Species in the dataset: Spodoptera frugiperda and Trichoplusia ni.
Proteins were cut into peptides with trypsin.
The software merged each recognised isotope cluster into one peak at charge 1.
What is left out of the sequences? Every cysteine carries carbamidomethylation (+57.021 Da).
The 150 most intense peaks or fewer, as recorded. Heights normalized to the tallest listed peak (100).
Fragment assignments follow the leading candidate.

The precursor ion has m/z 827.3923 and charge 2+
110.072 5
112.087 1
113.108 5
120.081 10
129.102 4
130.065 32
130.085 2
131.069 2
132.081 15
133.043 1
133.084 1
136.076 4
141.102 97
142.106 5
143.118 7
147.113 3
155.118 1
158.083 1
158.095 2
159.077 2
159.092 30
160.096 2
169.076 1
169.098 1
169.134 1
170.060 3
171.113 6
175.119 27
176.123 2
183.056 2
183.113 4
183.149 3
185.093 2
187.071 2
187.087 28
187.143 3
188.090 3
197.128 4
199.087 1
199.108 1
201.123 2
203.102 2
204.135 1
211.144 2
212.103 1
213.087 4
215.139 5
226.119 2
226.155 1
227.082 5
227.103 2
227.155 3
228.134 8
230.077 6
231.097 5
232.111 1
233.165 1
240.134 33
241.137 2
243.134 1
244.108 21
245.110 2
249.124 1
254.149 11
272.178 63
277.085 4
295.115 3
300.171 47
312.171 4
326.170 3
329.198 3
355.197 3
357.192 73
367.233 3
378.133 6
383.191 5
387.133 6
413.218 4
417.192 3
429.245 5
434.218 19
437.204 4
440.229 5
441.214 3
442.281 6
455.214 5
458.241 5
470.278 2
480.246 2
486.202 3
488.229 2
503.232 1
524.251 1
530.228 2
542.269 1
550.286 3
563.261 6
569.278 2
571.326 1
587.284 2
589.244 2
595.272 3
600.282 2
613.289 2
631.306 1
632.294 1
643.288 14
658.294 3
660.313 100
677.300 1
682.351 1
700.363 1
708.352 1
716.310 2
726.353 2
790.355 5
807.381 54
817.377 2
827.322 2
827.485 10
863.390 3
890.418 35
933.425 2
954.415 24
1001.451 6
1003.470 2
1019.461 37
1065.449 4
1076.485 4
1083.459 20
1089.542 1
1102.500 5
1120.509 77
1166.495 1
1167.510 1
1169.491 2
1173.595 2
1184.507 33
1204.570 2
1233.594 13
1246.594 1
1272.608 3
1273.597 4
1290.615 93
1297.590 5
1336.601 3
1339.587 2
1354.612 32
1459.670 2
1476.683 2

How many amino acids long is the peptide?
13 residues long.

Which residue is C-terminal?
The residue is arginine (R).

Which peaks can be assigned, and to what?
| m/z | ion |
|---|---|
| 175.119 | y1 |
| 434.218 | y3 |
| 563.261 | y4 |
| 660.313 | y5 |
| 807.381 | y6 |
| 954.415 | y7 |
| 1083.459 | y8 |
| 1184.507 | y9 |
| 1297.590 | y10 |
| 1354.612 | y11 |
| 300.171 | b2 |
| 357.192 | b3 |
| 470.278 | b4 |
| 571.326 | b5 |
| 700.363 | b6 |
| 158.095 | y1-NH3 |
| 417.192 | y3-NH3 |
| 643.288 | y5-NH3 |
| 790.355 | y6-NH3 |
| 890.418 | y7-CH4SO |
| 1019.461 | y8-CH4SO |
| 1065.449 | y8-H2O |
| 1120.509 | y9-CH4SO |
| 1166.495 | y9-H2O |
| 1233.594 | y10-CH4SO |
| 1290.615 | y11-CH4SO |
| 1336.601 | y11-H2O |
| 682.351 | b6-H2O |
| 272.178 | a2 |
| 329.198 | a3 |
| 442.281 | a4 |
| 143.118 | internal GL-CO |
| 171.113 | internal GL |
| 187.143 | internal LT-CO |
| 197.128 | internal LT-H2O |
| 199.108 | internal PE-CO |
| 203.102 | internal TE-CO |
| 213.087 | internal TE-H2O |
| 215.139 | internal LT |
| 227.103 | internal PE |
| 231.097 | internal TE |
| 244.108 | internal WG |
| 277.085 | internal EM[Oxidation] |
| 378.133 | internal TEM[Oxidation] |
| 387.133 | internal PEC |
| 458.241 | internal WGLT |
| 486.202 | internal PECV |
| 112.087 | imm(R-NH3) |
| 120.081 | imm(F) |
| 133.043 | imm(C(cam)) |
| 159.092 | imm(W) |
| 160.096 | imm(W) 13C |
| 176.123 | y1 13C |
| 245.110 | internal WG 13C |

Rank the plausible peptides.
LWGLTEM[Oxidation]FPECVR
Confidence in the match: 99%